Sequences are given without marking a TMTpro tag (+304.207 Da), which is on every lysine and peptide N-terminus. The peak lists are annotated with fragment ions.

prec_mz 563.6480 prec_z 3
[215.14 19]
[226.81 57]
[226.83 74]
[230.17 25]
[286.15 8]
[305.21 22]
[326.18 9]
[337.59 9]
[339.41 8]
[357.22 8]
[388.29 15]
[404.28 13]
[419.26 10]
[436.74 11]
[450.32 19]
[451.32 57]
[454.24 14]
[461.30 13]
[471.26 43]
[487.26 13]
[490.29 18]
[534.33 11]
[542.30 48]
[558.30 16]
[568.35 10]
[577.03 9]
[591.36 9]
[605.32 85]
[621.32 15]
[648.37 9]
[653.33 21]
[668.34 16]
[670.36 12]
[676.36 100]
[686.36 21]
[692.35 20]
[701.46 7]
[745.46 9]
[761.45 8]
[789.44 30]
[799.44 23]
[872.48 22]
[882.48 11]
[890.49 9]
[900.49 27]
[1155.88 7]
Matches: no confident match
Precursor neutral mass: 1687.922 Da

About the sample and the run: Proteins were proteolysed with trypsin. Mass spectrometer used: Orbitrap Fusion Lumos.